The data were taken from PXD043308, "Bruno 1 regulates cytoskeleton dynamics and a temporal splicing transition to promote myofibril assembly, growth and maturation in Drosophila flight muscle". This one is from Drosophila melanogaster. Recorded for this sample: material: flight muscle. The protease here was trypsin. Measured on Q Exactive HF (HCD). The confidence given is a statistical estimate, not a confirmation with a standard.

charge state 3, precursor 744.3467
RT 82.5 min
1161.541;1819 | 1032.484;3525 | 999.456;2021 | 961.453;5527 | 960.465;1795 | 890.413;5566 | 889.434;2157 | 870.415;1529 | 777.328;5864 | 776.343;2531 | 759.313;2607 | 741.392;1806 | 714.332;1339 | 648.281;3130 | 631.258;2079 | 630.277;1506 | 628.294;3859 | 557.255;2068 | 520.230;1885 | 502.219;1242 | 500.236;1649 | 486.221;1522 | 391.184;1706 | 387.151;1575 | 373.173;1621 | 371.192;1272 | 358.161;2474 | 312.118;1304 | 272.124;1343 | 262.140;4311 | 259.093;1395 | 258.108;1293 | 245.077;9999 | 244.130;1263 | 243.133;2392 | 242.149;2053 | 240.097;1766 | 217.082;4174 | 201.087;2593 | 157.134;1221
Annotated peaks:
mz,ion
201.087,internal EA
217.082,a2
240.097,internal EQ-H2O
242.149,internal LQ
243.133,internal EL
244.130,y2-H2O
245.077,b2
258.108,internal EQ
259.093,internal EE
262.140,y2
272.124,internal AEA
358.161,b3
371.192,internal ELQ
373.173,y3-H2O
387.151,internal EQE
391.184,y3
486.221,b4
500.236,internal LEQE
502.219,y4-H2O
520.230,y4
557.255,b5
628.294,b6
630.277,y5-H2O
631.258,y5-NH3
648.281,y5
741.392,b7
759.313,y6-H2O
777.328,y6
870.415,b8
890.413,y7
961.453,y8
999.456,b9
1032.484,y9
1161.541,y10
Best hit: DELQAALEEAEAALEQEEN[Deamidated]K
Reliability: 0.99
Other contenders: none
Chemical formula: C92H147N23O41; Theoretical neutral mass: 2230.0125 Da; Precursor mass error: +2.6 ppm; Explained intensity: 90%; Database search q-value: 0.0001; Neutral mass: 2230.018 Da; Residues whose order the peaks leave open: D1-E2, N19-K20